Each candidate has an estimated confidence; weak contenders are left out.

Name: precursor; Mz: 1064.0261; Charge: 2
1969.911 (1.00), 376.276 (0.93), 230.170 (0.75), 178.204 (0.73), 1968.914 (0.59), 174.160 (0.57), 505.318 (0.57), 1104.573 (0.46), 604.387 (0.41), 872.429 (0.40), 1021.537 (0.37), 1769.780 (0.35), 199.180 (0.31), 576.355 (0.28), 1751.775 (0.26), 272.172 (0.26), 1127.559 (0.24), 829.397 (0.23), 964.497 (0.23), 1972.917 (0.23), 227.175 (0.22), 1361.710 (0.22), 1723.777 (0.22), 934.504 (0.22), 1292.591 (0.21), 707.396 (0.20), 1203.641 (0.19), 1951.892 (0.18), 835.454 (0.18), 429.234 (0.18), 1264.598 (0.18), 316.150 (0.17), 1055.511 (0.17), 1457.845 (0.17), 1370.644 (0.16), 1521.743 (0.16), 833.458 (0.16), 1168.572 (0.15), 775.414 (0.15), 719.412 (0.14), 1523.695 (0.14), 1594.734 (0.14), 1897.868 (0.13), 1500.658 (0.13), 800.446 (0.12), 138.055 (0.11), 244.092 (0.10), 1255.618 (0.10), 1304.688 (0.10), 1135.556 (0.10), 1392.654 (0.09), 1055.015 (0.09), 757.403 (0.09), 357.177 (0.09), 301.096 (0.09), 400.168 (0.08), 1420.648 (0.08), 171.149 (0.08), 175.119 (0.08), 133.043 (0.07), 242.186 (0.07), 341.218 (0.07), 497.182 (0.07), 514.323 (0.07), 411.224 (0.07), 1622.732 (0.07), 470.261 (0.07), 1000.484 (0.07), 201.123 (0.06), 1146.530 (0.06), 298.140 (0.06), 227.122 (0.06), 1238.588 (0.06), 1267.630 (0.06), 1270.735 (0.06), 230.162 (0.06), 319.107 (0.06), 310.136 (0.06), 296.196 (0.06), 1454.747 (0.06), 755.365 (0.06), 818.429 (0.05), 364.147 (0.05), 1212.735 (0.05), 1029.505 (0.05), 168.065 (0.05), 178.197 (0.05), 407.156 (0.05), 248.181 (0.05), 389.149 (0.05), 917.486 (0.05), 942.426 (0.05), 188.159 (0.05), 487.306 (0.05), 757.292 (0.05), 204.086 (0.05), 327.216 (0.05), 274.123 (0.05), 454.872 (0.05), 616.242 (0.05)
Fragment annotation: 376.28 [y1 +K(+229.16)], 505.32 [y2 +E], 576.36 [y3 +A], 707.40 [y4 +M], 835.45 [y5 +Q], 964.50 [y6 +E], 1127.56 [y7 +Y], 1255.62 [y8 +Q], 1370.64 [y9 +D], 829.40 [y11 2+ +MR], 227.18 [b2 +IL], 341.22 [b3 +N], 470.26 [b4 +E], 757.40 [b6 +MR], 872.43 [b7 +D], 1000.48 [b8 +Q], 1292.59 [b10 +YE], 1420.65 [b11 +Q], 1622.73 [b13 +MA], 1751.78 [b14 +E], 487.31 [y2-H2O], 818.43 [y5-NH3], 1238.59 [y8-NH3], 755.37 [y10-NH3 2+], 942.43 [y13-NH3 2+], 1146.53 [b9-NH3], 199.18 [a2], 1264.60 [a10], 1392.65 [a11], 1594.73 [a13], 1723.78 [a14], 1055.02 [precursor-H2O 2+], 1055.51 [precursor-NH3 2+], 357.18 [int. LNE], 389.15 [int. EQM], 407.16 [int. DQY], 230.17 [whole tag]
Proposed peptide: ILNEMRDQYEQMAEK(+229.16) - confident
Calculated monoisotopic mass: 2126.0339 Da
Share of listed intensity explained: 42%
Backbone bonds with an ion: 12 of 14

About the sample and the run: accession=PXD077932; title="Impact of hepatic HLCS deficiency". The origin of the sample is Mus musculus. Experimental condition: run type: fraction series; material: liver; genotype: Hlcs floxed; time: 24 h fasted; tmt mix: eGFP-injected control and iCre-injected Hlcs liver knockout; fraction: 16. The protein sample was treated with trypsin for digestion. These are HCD spectra acquired on Orbitrap Fusion Lumos.